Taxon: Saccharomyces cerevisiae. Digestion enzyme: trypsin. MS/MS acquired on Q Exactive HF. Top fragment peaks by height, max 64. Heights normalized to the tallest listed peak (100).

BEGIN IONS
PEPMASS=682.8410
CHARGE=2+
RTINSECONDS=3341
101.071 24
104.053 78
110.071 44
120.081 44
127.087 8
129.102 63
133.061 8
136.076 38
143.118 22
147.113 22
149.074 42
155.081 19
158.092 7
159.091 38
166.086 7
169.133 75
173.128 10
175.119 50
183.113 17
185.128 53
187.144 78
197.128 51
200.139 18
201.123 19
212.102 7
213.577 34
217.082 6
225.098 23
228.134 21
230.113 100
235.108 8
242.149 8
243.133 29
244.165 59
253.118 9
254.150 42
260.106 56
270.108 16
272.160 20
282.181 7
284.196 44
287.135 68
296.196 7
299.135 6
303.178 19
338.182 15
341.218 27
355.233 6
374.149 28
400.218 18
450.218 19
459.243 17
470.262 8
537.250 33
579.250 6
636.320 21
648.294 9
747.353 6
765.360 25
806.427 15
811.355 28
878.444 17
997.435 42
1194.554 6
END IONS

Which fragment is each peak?
* 101.07 = Q immonium
* 104.05 = M immonium
* 129.10 = y1-H2O
* 147.11 = y1
* 260.11 = b2
* 374.15 = b3
* 450.22 = y4
* 537.25 = y5
* 636.32 = y6
* 747.35 = y7-H2O
* 765.36 = y7
* 878.44 = y8

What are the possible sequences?
MQNLLEVSSTDK [secure]

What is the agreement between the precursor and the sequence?
By calculation the m/z is 682.8399, which means an error of +1.5 ppm.

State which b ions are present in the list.
b2 and b3.